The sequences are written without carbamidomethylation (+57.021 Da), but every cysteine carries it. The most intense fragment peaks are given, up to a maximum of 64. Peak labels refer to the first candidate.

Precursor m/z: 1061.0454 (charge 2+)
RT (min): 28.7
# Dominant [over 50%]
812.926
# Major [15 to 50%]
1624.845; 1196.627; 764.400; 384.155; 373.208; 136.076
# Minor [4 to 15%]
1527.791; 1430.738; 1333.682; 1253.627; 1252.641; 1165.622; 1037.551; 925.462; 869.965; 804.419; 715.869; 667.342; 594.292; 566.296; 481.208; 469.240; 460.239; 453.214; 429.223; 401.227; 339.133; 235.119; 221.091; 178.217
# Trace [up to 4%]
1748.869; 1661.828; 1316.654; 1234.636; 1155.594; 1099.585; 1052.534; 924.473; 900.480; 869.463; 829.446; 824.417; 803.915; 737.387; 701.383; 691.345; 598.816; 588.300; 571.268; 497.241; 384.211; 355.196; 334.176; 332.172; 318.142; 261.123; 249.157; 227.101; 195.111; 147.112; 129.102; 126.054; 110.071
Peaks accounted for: 147.112 = y_1, 373.208 = y_3, 460.239 = y_4, 588.300 = y_5, 701.383 = y_6, 829.446 = y_7, 900.480 = y_8, 1099.585 = y_10, 1196.627 = y_11, 598.816 = y_11++, 1333.682 = y_12, 667.342 = y_12++, 1430.738 = y_13, 715.869 = y_13++, 1527.791 = y_14, 764.400 = y_14++, 1624.845 = y_15, 812.926 = y_15++, 869.463 = y_16++, 221.091 = b_2, 384.155 = b_3, 497.241 = b_4, 594.292 = b_5, 691.345 = b_6, 925.462 = b_8, 1661.828 = b_15, 1748.869 = b_16, 129.102 = y_1-H2O, 355.196 = y_3-H2O, 571.268 = y_5-NH3, 1316.654 = y_12-NH3, 803.915 = y_15-H2O++, 804.419 = y_15-NH3++, 469.240 = a_4, 566.296 = a_5, 1052.534 = parent-NH3++, 195.111 = internal-PP, 227.101 = internal-PE, 235.119 = internal-PH, 332.172 = internal-PPH, 334.176 = internal-GYL, 429.223 = internal-PPPH, 110.071 = immonium H, 136.076 = immonium Y, 869.965 = y_16++ isotope
Sequences that fit:
#1 YGYLPPPHPAQAQLQSPEK (99%)
Mass error: +3.4 ppm
Intensity explained: 86%
Cleavages seen: 15 of 18
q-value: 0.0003
Observed mass: 2120.076 Da
Order not fixed by the main ion series: Y1-G2, A10-Q11, P17-E18

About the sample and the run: Recorded with HCD fragmentation (instrument: Orbitrap Fusion ETD). Sample: chemically synthesised peptides.